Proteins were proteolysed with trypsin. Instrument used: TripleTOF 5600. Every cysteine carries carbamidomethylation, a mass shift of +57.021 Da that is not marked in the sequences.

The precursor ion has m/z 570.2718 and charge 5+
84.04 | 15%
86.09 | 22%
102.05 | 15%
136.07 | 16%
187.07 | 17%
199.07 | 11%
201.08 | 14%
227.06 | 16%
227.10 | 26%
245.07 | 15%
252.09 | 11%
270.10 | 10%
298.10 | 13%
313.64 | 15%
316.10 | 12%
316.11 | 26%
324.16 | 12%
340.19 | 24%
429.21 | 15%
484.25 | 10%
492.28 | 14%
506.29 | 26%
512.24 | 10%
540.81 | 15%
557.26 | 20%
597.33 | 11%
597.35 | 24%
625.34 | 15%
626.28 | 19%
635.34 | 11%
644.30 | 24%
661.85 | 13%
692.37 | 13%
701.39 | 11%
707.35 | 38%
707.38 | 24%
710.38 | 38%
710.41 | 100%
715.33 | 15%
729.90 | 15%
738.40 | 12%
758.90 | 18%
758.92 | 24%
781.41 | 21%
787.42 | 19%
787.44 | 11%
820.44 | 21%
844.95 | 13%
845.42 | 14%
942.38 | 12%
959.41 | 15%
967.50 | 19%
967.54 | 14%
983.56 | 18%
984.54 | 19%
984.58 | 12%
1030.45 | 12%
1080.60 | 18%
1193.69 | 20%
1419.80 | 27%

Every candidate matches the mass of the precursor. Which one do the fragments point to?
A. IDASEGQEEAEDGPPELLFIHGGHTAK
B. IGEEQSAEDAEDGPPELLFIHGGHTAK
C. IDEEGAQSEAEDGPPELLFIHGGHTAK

It's B: IGEEQSAEDAEDGPPELLFIHGGHTAK. Series b and y, matched ions: 17 for A, 20 for B and 17 for C.

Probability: 99%
Marked peaks:
mz,ion
316.11,internal GEE
324.16,internal PPE
340.19,internal PEL
429.21,b(4)
484.25,y(9)²⁺
506.29,y(14)³⁺
540.81,y(10)²⁺
557.26,b(5)
597.35,y(11)²⁺
626.28,b(6)-H2O
644.30,b(6)
661.85,y(12)²⁺
701.39,y(13)-H2O²⁺
707.35,y(7)
710.38,y(13)²⁺
715.33,b(7)
758.92,y(14)²⁺
787.42,y(15)²⁺
820.44,y(8)
844.95,y(16)²⁺
942.38,b(9)-NH3
959.41,b(9)
967.50,y(9)
1030.45,b(10)
1080.60,y(10)
1193.69,y(11)
1419.80,y(13)